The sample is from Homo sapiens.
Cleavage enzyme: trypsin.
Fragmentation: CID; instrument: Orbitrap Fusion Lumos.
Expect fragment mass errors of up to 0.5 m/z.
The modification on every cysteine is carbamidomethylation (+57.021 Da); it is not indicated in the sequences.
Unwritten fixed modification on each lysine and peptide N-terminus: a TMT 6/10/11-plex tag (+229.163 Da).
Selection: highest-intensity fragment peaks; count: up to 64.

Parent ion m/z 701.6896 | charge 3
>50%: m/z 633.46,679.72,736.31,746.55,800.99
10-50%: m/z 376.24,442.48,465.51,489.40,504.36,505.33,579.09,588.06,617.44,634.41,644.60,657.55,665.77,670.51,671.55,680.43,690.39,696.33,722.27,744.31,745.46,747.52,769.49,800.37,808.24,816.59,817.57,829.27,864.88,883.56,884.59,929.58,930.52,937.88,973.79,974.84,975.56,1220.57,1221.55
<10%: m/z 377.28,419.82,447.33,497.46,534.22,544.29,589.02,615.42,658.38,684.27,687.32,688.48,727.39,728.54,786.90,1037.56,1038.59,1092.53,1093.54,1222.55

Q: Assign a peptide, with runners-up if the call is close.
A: PCGPQCYQHLEGAK [very high]

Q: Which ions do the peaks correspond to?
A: 376.24 = y1, 377.28 = y1 iso1, 442.48 = y6^2, 447.33 = y2, 497.46 = y7-H2O^2, 504.36 = y3, 505.33 = y3 iso1, 544.29 = b3, 588.06 = y8^2, 615.42 = y4-H2O, 633.46 = y4, 634.41 = y4 iso1, 670.51 = b9-H2O^2, 679.72 = b9^2, 728.54 = y5-H2O, 736.31 = b10^2, 746.55 = y5, 747.52 = y5 iso1, 769.49 = b5, 800.37 = b11^2, 829.27 = b12^2, 864.88 = b13^2, 883.56 = y6, 929.58 = b6, 1092.53 = b7, 1093.54 = b7 iso1, 1220.57 = b8